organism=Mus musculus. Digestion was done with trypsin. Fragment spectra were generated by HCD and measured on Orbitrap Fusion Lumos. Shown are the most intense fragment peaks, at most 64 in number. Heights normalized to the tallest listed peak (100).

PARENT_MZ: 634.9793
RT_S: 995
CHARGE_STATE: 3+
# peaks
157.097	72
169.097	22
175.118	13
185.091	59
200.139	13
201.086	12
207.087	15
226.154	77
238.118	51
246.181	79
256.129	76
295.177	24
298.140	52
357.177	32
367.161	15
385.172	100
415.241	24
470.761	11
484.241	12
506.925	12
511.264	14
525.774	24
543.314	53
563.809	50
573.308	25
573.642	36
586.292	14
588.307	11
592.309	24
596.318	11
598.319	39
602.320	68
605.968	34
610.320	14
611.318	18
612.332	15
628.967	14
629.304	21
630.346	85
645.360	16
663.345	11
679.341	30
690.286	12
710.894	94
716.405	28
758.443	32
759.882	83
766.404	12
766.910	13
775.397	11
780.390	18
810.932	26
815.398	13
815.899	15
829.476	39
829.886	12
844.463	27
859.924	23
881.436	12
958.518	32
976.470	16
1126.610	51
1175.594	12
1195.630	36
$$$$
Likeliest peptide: SPAEPKS(ph)PAEAKSPAEVK
Match confidence: 0.99
PTMs: phosphorylation on S7 | Backbone bonds with an ion: 12 of 17 | Observed mass: 1901.916 Da
Fragment matches: b4 385.172, y14-H3PO4²⁺ 710.894, y6 630.346, y14²⁺ 759.882, y2 246.181, internal-PK 226.154, b3 256.129, a2 157.097, precursor-H3PO4³⁺ 602.320, b2 185.091, y5 543.314, internal-PAE 298.140, b3-H2O 238.118, y11 1126.610, y11²⁺ 563.809, y8 829.476, y12-H3PO4²⁺ 598.319, y12-H3PO4 1195.630, y17³⁺ 605.968, y7 758.443, y9 958.518, a4 357.177, b7-H3PO4 679.341, y16-H3PO4²⁺ 810.932, y8²⁺ 415.241, b6-H2O 592.309, y16²⁺ 859.924, internal-PA 169.097, precursor-NH3³⁺ 629.304, b16-H3PO4²⁺ 780.390, b10-H3PO4 976.470, y15-H2O²⁺ M+1 815.899, b4-H2O 367.161, y6-H2O 612.332, b6 610.320, internal-AK 200.139, y15-H2O²⁺ 815.398, internal-PAEPKS(ph) 690.286, internal-AE 201.086, b12-H3PO4 1175.594, b12-H3PO4²⁺ 588.307, y9-H2O²⁺ 470.761